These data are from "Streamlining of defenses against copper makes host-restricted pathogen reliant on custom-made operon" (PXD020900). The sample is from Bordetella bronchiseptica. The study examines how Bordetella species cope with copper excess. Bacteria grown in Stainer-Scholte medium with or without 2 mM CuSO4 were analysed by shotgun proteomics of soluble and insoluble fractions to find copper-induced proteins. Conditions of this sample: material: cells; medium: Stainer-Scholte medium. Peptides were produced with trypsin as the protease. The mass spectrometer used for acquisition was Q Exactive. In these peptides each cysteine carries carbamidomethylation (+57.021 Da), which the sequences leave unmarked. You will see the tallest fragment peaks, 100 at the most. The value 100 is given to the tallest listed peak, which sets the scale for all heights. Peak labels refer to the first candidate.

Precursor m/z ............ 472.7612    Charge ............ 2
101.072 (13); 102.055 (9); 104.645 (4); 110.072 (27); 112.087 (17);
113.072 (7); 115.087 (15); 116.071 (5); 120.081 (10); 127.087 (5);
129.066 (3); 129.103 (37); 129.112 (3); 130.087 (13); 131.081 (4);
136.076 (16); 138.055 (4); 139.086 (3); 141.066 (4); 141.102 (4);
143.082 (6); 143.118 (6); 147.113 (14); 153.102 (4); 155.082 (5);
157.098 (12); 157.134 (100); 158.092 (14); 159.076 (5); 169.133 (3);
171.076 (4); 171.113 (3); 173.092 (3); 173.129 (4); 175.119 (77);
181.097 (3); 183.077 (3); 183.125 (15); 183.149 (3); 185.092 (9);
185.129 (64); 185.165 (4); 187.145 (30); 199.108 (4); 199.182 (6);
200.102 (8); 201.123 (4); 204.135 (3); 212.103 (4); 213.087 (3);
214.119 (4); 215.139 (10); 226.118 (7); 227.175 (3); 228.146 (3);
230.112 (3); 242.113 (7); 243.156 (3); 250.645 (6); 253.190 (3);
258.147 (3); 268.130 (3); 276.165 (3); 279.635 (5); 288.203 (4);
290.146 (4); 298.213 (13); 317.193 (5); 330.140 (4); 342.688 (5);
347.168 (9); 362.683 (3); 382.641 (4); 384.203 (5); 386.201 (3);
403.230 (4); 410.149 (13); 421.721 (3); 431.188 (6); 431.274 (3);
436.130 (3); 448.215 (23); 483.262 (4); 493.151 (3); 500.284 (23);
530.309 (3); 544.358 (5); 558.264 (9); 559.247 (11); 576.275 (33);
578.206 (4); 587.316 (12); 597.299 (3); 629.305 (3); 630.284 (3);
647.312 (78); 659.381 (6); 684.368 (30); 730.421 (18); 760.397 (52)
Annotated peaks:
175.119 y1+
290.146 y2+
347.168 y3+
448.215 y4+
576.275 y5+
647.312 y6+
760.397 y7+
185.129 b2+
298.213 b3+
158.092 y1-NH3+
330.140 y3-NH3+
431.188 y4-NH3+
558.264 y5-H2O+
559.247 y5-NH3+
279.635 y5-H2O++
629.305 y6-H2O+
630.284 y6-NH3+
157.134 a2+
199.182 internal LL-CO
200.102 internal AQ
212.103 internal QT-H2O
227.175 internal LL
230.112 internal QT
101.072 Q immonium
112.087 R-NH3 immonium
129.112 R immonium
Candidate: ALLAQTGDR 99%
Modified residues: none | Molecular formula: C39H69N13O14 | Error: -0.9 ppm | Share of listed intensity explained: 51% | Cleavages seen: 7 of 8 | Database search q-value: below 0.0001 | Source protein: Transcription-repair-coupling factor (mfd, A0ABR4RKZ4)
Another precursor seems to contribute: ASTPSPLDR (2+, m/z 472.25): b2+ 159.076, y3+ 403.230, y4+ 500.284, y5+ 587.316, y6+ 684.368